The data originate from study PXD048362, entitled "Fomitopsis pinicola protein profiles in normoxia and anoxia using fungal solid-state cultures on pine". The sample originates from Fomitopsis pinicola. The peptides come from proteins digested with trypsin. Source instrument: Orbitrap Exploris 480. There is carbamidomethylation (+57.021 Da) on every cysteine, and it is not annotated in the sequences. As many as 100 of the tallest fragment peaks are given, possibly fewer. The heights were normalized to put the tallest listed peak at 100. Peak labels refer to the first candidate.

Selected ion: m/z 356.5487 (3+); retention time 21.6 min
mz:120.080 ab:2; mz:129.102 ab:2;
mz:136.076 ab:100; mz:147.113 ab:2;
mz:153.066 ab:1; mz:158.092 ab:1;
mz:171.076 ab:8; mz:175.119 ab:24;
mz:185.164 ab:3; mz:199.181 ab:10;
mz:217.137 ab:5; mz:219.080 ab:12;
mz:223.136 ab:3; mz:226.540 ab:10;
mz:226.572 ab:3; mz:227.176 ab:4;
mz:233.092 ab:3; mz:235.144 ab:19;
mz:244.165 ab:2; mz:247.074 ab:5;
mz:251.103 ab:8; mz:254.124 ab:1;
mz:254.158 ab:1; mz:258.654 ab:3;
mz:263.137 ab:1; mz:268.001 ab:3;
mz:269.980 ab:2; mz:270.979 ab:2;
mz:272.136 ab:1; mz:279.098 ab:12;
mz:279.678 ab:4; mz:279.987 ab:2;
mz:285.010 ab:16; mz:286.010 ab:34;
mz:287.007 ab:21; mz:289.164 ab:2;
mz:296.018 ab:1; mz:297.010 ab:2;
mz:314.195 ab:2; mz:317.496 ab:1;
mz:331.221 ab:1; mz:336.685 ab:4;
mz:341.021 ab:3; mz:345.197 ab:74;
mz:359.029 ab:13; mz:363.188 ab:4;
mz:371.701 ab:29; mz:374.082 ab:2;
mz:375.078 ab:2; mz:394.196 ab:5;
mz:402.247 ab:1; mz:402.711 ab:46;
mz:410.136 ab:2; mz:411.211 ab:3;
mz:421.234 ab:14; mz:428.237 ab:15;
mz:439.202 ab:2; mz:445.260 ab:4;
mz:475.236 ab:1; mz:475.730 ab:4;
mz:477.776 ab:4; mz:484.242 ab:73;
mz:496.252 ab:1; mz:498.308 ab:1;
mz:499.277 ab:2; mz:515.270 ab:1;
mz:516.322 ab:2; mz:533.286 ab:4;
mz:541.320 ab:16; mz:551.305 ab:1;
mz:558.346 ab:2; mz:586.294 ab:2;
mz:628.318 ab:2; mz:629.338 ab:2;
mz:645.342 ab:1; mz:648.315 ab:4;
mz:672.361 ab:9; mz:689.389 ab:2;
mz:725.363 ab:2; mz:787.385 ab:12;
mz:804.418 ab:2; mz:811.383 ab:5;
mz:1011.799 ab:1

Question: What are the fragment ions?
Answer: 175.119 = y1, 331.221 = y2, 445.260 = y3, 223.136 = y3++, 258.654 = y4++, 645.342 = y5, 371.701 = y6++, 421.234 = y7++, 477.776 = y8++, 227.176 = b2, 158.092 = y1-NH3, 314.195 = y2-NH3, 428.237 = y3-NH3, 499.277 = y4-NH3, 628.318 = y5-NH3, 725.363 = y6-NH3, 363.188 = y6-NH3++, 199.181 = a2

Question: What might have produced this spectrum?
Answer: LLVPEANRR
ID confidence: 0.99